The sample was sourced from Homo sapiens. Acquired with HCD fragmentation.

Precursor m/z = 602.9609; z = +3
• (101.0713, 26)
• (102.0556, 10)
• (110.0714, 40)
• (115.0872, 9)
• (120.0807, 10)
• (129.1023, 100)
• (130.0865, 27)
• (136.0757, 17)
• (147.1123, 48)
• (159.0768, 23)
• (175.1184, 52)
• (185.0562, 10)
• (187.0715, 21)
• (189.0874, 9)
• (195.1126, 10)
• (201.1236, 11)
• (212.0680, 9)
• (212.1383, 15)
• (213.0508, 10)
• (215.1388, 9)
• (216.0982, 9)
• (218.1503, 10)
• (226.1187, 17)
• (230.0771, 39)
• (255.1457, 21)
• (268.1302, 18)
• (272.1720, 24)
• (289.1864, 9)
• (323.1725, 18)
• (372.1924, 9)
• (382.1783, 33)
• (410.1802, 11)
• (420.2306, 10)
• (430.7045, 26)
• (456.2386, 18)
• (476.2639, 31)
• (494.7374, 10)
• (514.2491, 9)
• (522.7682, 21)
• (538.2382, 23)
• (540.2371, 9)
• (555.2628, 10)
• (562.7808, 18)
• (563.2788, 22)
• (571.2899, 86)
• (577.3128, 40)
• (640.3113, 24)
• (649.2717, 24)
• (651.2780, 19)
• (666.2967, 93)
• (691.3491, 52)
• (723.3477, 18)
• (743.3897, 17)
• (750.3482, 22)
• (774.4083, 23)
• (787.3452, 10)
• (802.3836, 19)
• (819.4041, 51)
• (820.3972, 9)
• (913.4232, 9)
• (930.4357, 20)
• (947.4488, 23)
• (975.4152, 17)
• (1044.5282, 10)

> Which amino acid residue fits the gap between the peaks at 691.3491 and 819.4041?
The interval measures 128.0550 and matches glutamine (Q), residue mass 128.0586.

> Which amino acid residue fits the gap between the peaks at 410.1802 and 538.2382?
The two peaks differ by 128.0580; this matches glutamine (Q), residue mass 128.0586.

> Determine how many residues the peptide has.
Peptide length = 16 residues.

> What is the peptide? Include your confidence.
1. TGNHQQPPQQNTGFPR, secure, 99%

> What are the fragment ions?
175.1184 = y1, 272.1720 = y2, 476.2639 = y4, 577.3128 = y5, 691.3491 = y6, 819.4041 = y7, 1044.5282 = y9, 522.7682 = y9²⁺, 571.2899 = y10²⁺, 159.0768 = b2, 410.1802 = b4, 538.2382 = b5, 666.2967 = b6, 382.1783 = b7²⁺, 430.7045 = b8²⁺, 494.7374 = b9²⁺, 255.1457 = y2-NH3, 802.3836 = y7-NH3, 930.4357 = y8-NH3, 514.2491 = y9-NH3²⁺, 562.7808 = y10-NH3²⁺, 649.2717 = b6-NH3, 195.1126 = internal PP, 216.0982 = internal NT, 226.1187 = internal QP, 323.1725 = internal QPP, 101.0713 = imm(Q), 110.0714 = imm(H), 120.0807 = imm(F), 563.2788 = y10-NH3²⁺+i

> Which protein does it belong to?
Caprin-1 (CAPRIN1, Q14444), residues 584 to 599.

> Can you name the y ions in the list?
y1, y2, y4, y5, y6, y7, y9 and y10.

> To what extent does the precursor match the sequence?
The theoretical m/z is 602.9592, which gives an error of +2.8 ppm.

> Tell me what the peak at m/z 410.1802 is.
m/z: 410.1802 | Ion: b4 | Description: the first 4 residues (TGNH), charge 1+